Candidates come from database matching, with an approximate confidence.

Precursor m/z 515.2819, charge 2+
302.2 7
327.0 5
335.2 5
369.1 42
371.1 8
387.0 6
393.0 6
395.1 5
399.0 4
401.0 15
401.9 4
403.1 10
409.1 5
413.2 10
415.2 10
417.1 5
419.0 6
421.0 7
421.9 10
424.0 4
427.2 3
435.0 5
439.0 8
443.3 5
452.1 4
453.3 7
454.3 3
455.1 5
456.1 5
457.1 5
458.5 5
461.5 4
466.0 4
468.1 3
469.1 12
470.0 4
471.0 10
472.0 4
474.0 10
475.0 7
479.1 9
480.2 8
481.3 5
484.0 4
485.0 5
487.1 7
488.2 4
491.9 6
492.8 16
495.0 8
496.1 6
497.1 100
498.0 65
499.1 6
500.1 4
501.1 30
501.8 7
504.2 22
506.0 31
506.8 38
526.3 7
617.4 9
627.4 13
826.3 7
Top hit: GLLELTAQNA
Chance of being right: 90%
Mods: none; Error: -0.9 ppm; Backbone bonds with an ion: 3 of 9; Observed mass: 1028.549 Da; Order not fixed by the main ion series: G1-E4, A7-A10
Explained peaks: y4 (403.1), b4 (413.2), y5 (504.2), p-H2O^2 (506.0), b5 (526.3), y6 (617.4), b6 (627.4)

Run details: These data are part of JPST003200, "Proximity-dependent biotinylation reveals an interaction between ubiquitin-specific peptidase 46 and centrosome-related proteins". Organism of origin: Mus musculus. Recorded for this sample: strain: Neuro2a; material: cells; treatment: biotin; extract: streptavidin pull-down, SDS-PAGE gel slice, in-gel trypsin digest; method: nanoLC C18, LTQ-Orbitrap Velos Pro, data-dependent CID. The digesting enzyme was trypsin. MS2 resolution: low (0.5 m/z tolerance).